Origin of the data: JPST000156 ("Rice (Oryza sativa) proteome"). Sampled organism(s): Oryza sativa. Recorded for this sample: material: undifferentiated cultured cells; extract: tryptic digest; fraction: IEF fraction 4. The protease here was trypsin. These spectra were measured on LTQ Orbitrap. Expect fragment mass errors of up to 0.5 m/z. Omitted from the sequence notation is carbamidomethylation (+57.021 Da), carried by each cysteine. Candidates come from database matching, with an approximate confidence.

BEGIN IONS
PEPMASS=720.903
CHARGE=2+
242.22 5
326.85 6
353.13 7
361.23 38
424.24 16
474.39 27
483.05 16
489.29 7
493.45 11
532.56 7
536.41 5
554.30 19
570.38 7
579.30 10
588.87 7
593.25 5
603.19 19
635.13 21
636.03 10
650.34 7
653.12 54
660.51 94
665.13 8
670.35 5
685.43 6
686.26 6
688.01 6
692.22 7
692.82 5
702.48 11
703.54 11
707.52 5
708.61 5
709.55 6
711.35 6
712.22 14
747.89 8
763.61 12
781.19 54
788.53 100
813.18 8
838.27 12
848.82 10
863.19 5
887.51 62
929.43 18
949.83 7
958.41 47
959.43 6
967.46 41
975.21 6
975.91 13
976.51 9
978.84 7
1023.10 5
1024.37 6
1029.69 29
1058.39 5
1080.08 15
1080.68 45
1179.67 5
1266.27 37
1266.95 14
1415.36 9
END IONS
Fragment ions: y2 +WR (361.23) | y3 +L (474.39) | y4 +E (603.19) | y5 +G (660.51) | y6 +Q (788.53) | y7 +V (887.51) | y8 +A (958.41) | y9 +A (1029.69) | y10++ +Q (579.30) | b5 (483.05) | b6 +A (554.30) | b7 +V (653.12) | b8 +Q (781.19) | b9 +G (838.27) | b10 +E (967.46) | b11 +L (1080.68) | b6-H2O (536.41) | b8-H2O (763.61) | p-H2O++ (712.22) | y8 13C (959.43)
Call: GILQAAVQGELWR
Confidence in the match: very strong
Other possibilities: none
Elemental formula: C65H105N19O18
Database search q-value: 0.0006
Observed mass: 1439.791 Da